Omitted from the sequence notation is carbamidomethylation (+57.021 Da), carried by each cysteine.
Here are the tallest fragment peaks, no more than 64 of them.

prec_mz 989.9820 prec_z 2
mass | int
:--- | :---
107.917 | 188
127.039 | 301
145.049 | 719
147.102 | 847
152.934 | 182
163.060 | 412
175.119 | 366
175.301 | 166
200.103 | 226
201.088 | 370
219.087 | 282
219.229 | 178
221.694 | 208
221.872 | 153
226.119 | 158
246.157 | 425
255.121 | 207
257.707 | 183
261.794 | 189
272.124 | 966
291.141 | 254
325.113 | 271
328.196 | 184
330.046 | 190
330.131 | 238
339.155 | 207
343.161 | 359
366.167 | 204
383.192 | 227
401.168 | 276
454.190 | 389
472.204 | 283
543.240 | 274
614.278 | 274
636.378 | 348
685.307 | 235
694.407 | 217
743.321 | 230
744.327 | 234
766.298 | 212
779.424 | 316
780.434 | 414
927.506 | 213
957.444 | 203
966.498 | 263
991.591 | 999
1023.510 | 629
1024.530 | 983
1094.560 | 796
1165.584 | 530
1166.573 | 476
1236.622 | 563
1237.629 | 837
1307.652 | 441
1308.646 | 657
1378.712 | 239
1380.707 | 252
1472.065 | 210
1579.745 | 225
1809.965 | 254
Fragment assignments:
* 175.119 = y1
* 200.103 = int AAG
* 201.088 = b2
* 246.157 = y2
* 272.124 = b3
* 328.196 = y3-NH3
* 330.131 = int EAE
* 343.161 = int AAEA
* 401.168 = b4
* 454.190 = b5-H2O
* 472.204 = b5
* 636.378 = y6
* 743.321 = b8
* 780.434 = y8
* 966.498 = y10
* 1023.510 = y11
* 1094.560 = y12
* 1165.584 = y13
* 1236.622 = y14
* 1237.629 = y14 isotope
* 1307.652 = y15
* 1308.646 = y15 isotope
* 1378.712 = y16
Suggested sequence: EAAEAEAAAAAGGESGPPPVAR
Est. probability: 99%
Modifications: none
Precursor mass error: +5.2 ppm
Explained intensity: 47%
Protein match: AAA+ ATPase domain-containing protein (CHLRE_17g747247v5, A0A2K3CS49)
Location: 151-172
Protein's organism: Chlamydomonas reinhardtii
Residues the ladder does not order: E1-A2, G13-E14, S15-G16, P17-V20

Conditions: The sample material stems from Chlamydomonas reinhardtii. Conditions of this sample: strain: 21gr (CC-1690, mt+); genotype: wild type; material: cilia. The protease used was trypsin. The instrument in this experiment was Q Exactive HF; ions were fragmented by HCD.